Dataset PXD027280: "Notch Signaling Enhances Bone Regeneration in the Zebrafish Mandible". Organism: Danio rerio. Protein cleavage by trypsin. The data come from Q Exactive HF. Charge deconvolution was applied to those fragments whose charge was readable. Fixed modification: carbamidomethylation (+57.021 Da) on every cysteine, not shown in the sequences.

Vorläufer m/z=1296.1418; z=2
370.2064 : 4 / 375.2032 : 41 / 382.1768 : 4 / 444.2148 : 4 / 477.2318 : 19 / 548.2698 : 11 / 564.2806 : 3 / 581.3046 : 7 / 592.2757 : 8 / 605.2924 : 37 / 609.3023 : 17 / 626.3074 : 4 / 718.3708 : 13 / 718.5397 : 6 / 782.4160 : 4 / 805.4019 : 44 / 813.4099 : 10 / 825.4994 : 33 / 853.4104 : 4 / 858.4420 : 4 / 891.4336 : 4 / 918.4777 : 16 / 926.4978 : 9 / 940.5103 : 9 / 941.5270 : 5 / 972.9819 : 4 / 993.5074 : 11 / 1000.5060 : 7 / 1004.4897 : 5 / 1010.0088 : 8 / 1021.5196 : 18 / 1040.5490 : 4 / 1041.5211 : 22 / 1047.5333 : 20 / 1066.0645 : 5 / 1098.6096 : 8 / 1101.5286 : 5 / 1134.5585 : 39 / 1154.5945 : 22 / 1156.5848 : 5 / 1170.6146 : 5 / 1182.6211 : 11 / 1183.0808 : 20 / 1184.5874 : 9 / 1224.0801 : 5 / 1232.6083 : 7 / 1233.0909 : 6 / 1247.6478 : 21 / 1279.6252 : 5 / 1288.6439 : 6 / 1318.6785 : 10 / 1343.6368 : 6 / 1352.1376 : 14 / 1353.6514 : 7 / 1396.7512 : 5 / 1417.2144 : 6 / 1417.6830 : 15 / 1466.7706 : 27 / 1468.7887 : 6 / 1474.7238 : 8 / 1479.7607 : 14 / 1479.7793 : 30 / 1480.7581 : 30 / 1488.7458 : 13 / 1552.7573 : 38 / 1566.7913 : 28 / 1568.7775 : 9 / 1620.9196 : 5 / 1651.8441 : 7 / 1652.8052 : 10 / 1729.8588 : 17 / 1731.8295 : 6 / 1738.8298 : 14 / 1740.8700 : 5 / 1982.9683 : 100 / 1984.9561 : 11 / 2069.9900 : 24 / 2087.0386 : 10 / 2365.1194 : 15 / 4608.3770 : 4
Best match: NIFFSPFSVSM[+15.9949]ALSELSLGAGGDTK, confident, 99%
Modified residues: oxidation on M11; Chemical formula: C116H179N27O38S; Calculated monoisotopic mass: 2590.2625 Da; Matched intensity: 48%; Bond coverage: 16 of 24; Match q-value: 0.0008; Neutral mass: 2590.269 Da
What each peak is:
- b3, 375.2032
- int. FFS, 382.1768
- y5, 477.2318
- y6, 548.2698
- a5, 581.3046
- b5-NH3, 592.2757
- y7, 605.2924
- b5, 609.3023
- y8, 718.3708
- y9, 805.4019
- b7, 853.4104
- y10, 918.4777
- b9-H2O, 1021.5196
- y11, 1047.5333
- y12, 1134.5585
- y13, 1247.6478
- y14, 1318.6785
- y16-CH4SO, 1488.7458
- y16, 1552.7573
- y17, 1651.8441
- y18, 1738.8298
- y20, 1982.9683
- y21, 2069.9900